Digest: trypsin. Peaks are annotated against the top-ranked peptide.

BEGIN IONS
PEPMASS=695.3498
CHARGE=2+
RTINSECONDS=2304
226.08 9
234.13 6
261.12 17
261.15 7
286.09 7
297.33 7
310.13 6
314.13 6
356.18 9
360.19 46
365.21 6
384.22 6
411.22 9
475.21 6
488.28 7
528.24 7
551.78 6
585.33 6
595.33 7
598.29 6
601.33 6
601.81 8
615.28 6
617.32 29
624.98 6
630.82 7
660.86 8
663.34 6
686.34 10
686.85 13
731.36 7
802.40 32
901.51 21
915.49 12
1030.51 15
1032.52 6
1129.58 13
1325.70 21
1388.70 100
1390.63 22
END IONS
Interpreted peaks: {"261.15": "y2", "488.28": "y5", "617.32": "y6", "731.36": "y7", "802.40": "y8", "915.49": "y9", "1030.51": "y10", "1129.58": "y11", "261.12": "b2", "360.19": "b3", "475.21": "b4", "411.22": "b4-CH4SO", "686.34": "precursor-H2O 2+", "686.85": "precursor-NH3 2+"}
Call: M(ox)LVDLANEGGLNK
Certainty: almost certain, 99%
Mods: oxidation on M1; Monoisotopic mass: 1388.6970 Da; Error: -8.6 ppm; Matched intensity: 42%; Bond coverage: 8 of 12; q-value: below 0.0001; Observed mass: 1388.685 Da; Residues the ladder does not order: M1-L2, G9-L11, N12-K13